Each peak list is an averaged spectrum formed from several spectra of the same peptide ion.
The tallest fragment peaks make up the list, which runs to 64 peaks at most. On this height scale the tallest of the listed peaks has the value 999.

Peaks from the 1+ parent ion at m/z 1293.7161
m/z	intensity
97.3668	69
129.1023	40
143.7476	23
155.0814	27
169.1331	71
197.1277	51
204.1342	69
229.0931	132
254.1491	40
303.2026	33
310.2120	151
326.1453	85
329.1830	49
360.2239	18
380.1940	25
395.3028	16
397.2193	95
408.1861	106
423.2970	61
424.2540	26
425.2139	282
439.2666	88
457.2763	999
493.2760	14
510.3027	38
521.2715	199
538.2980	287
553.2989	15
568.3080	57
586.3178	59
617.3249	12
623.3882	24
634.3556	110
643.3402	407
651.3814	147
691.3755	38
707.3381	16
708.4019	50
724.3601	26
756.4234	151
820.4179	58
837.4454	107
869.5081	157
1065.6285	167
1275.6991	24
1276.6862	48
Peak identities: [(129.1023, "y1-H2O"), (155.0814, "internal PG"), (169.1331, "internal PV-CO"), (197.1277, "internal PV"), (204.1342, "y2"), (229.0931, "b2"), (254.1491, "internal PGV"), (303.2026, "y3"), (310.2120, "internal PVL"), (326.1453, "b3"), (360.2239, "y4"), (397.2193, "a4"), (423.2970, "internal PVLI"), (424.2540, "internal NPVL"), (425.2139, "b4"), (457.2763, "y5"), (510.3027, "a5"), (538.2980, "b5"), (568.3080, "y6-H2O"), (586.3178, "y6"), (623.3882, "a6"), (634.3556, "b6-NH3"), (643.3402, "y7"), (651.3814, "b6"), (691.3755, "b7-NH3"), (708.4019, "b7"), (756.4234, "y8"), (820.4179, "b8-NH3"), (837.4454, "b8"), (869.5081, "y9"), (1065.6285, "y11"), (1275.6991, "p-H2O"), (1276.6862, "p-NH3")]
Interpretation: NNPVLIGEPGVGK [99%]
Modifications: none | Chemical formula: C57H96N16O18 | Theoretical neutral mass: 1292.7089 Da | Explained intensity: 86% | Bond coverage: 10 of 12 | Protein's organism: Escherichia coli

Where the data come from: Taxon: Escherichia coli. Spectra were acquired by HCD fragmentation.